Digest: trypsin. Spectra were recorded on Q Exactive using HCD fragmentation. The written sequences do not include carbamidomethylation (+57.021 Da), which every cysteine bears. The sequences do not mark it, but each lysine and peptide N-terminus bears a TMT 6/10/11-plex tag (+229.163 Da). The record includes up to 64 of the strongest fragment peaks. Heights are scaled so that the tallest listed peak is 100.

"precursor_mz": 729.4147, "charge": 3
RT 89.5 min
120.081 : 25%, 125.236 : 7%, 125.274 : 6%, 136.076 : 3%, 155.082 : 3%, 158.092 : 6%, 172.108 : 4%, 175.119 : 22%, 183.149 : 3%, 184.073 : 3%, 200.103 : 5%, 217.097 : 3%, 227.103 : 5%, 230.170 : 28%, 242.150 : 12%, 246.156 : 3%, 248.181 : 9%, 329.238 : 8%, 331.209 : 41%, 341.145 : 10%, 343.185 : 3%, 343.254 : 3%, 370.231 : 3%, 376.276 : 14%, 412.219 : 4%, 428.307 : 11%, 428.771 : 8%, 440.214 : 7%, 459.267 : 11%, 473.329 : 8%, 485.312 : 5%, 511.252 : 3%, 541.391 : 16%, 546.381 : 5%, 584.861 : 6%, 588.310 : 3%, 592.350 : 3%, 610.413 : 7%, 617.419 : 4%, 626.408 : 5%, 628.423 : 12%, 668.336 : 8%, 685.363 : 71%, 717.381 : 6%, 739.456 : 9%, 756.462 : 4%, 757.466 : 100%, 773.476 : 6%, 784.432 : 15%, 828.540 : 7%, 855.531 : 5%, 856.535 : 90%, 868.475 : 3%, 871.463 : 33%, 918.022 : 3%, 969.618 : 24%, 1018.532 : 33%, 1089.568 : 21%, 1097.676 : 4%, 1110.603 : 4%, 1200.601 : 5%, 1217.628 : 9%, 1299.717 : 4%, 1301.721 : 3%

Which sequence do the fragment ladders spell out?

Precursor record: m/z 729.4147 | charge 3+ | neutral mass 2185.222 Da.

Reading the y ions from the C-terminus, with water plus a proton (19.018) as the start:
y1 175.119: +156.101 = R
y2 246.156: +71.037 = A
y4 459.267: +213.111 = perhaps G + R, or N + V (order unknown)
y5 588.310: +129.043 = E
y6 685.363: +97.053 = P
y7 784.432: +99.069 = V
y8 871.463: +87.031 = S
y9 1018.532: +147.069 = F
y10 1089.568: +71.036 = A
y11 1217.628: +128.060 = Q
Final y -> MH+: 968.60 = a gap, left open

b series, reading in from the N-terminus, initial value a proton (1.007):
b1 329.238: +328.231 = V with the terminal +229.16
b2 428.307: +99.069 = V
b3 541.391: +113.084 = L/I
b4 628.423: +87.032 = S
b5 757.466: +129.043 = E
b6 856.535: +99.069 = V
b7 969.618: +113.083 = L/I
b8 1097.676: +128.058 = Q

These steps get as far as VVLSEVLQAFSVPE(213.111 Da)AR, leaving the gaps open. L is written for L/I.

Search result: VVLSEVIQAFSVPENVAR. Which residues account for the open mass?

213.111 = NV (calculated 213.111)
The peptide's calculated mass is 2185.231 Da.

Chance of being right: 99%
Fragment annotation:
y1 175.119
y2 246.156
y4 459.267
y5 588.310
y6 685.363
y6++ 343.185
y7 784.432
y8 871.463
y9 1018.532
y10 1089.568
y11 1217.628
b1 329.238
b2 428.307
b3 541.391
b4 628.423
b5 757.466
b6 856.535
b7 969.618
b8 1097.676
y1-NH3 158.092
y6-NH3 668.336
y11-NH3 1200.601
b4-H2O 610.413
b5-H2O 739.456
a6 828.540
int QA-CO 172.108
int QA 200.103
int PE 227.103
int IQ 242.150
int PEN 341.145
int VPEN 440.214
int PENVA 511.252
imm. F 120.081
tag ion 230.170